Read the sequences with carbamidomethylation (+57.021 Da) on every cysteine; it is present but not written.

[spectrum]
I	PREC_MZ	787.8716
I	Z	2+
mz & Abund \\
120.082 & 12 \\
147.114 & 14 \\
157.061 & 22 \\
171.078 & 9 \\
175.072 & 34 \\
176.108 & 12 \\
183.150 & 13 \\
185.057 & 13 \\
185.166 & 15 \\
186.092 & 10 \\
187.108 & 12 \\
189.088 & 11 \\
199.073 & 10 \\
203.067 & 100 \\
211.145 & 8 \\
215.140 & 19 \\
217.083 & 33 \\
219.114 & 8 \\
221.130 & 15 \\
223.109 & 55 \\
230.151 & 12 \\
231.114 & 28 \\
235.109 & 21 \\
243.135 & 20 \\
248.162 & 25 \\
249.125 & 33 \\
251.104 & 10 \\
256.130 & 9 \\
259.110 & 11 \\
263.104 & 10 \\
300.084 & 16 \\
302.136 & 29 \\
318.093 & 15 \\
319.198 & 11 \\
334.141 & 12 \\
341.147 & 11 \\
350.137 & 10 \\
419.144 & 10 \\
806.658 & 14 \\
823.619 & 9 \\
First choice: SDVLEFTDSDFATK
ID confidence: fair
Next best: -
Measured neutral mass: 1573.729 Da
Peaks accounted for:
Imm-F: 120.08
y1: 147.11
a2: 175.07
b2-18: 185.06
b2: 203.07
y2-18: 230.15
y2: 248.16
int. DSD-18: 300.08
b3: 302.14
int. DSD: 318.09
y3: 319.20
int. DFA: 334.14
int. SDF: 350.14
int. TDSD: 419.14

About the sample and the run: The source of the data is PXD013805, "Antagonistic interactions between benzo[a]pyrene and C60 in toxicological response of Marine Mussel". Taxon: Mytilus galloprovincialis. Sample conditions: material: digestive gland. Proteins were proteolysed with trypsin. Run on LTQ Orbitrap Velos.